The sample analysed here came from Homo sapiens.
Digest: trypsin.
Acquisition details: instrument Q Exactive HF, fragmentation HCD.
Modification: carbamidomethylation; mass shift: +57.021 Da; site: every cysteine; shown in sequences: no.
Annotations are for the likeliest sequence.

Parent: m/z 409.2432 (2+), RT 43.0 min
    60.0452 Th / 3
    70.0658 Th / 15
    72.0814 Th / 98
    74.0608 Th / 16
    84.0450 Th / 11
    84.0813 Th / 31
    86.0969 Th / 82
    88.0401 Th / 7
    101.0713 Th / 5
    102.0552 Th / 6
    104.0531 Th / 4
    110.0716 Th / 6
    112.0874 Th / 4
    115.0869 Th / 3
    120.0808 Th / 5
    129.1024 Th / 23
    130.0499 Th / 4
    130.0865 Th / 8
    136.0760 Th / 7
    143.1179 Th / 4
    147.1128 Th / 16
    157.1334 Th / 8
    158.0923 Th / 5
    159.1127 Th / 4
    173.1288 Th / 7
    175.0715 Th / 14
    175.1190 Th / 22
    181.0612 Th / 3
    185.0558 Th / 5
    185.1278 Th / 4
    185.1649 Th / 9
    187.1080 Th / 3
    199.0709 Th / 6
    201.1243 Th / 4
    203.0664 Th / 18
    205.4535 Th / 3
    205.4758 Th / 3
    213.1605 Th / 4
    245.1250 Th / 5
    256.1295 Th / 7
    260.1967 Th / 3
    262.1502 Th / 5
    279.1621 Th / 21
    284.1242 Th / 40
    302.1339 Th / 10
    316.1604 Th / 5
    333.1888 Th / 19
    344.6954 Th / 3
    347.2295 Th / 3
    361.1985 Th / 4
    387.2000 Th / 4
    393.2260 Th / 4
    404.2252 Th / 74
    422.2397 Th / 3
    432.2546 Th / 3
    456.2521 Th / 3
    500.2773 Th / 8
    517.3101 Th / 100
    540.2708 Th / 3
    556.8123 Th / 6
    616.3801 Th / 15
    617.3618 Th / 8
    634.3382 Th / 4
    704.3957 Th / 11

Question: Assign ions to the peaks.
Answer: y1+ (147.11), y2+ (260.20), y3+ (347.23), y6+ (617.36), y7+ (704.40), b2+ (201.12), y1-H2O+ (129.10), y1-NH3+ (130.09), a2+ (173.13), immonium S (60.05), immonium Q-NH3 (84.05), immonium K-NH3 (84.08), immonium L/I (86.10), immonium Q (101.07)

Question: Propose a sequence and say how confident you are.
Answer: LSAQASLK
Assignment confidence: 90%
Next best: LSKDNLK [5%]
The evidence is split between these peptides.